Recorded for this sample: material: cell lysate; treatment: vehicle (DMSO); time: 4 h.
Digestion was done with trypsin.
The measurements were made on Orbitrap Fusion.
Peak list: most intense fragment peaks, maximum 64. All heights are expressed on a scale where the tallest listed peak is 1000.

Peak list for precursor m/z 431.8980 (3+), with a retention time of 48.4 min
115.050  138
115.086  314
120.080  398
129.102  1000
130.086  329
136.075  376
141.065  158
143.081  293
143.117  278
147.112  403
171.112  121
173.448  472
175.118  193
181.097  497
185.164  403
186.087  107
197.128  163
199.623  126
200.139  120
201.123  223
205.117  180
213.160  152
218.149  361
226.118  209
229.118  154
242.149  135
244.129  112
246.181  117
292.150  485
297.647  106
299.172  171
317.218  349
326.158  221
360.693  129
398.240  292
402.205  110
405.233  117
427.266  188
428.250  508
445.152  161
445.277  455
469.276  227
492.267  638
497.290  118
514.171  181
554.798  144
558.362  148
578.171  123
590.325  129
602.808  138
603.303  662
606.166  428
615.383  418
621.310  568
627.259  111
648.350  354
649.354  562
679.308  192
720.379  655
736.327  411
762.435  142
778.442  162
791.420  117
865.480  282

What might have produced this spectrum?
GGADKSYGIQVAK
ID confidence: firm, 99%

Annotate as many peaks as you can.
115.050 [b(2)] | 129.102 [y(1)-H2O] | 130.086 [y(1)-NH3] | 136.075 [Imm-Y] | 147.112 [y(1)] | 186.087 [b(3)] | 200.139 [y(2)-H2O] | 201.123 [y(2)-NH3] | 218.149 [y(2)] | 299.172 [internal-GIQ] | 317.218 [y(3)] | 398.240 [internal-GIQV] | 427.266 [y(4)-H2O] | 428.250 [y(4)-NH3] | 445.277 [y(4)] | 497.290 [y(9)^2+] | 554.798 [y(10)^2+] | 558.362 [y(5)] | 590.325 [y(11)^2+] | 615.383 [y(6)] | 679.308 [b(7)] | 736.327 [b(8)] | 778.442 [y(7)] | 865.480 [y(8)]

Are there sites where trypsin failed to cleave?
1 skipped, after K5.

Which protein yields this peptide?
DNA mismatch repair protein MutS (mutS, A0ABV2FV79, Enterocloster citroniae), residues 775 to 787; number of other genes with the same peptide: 2.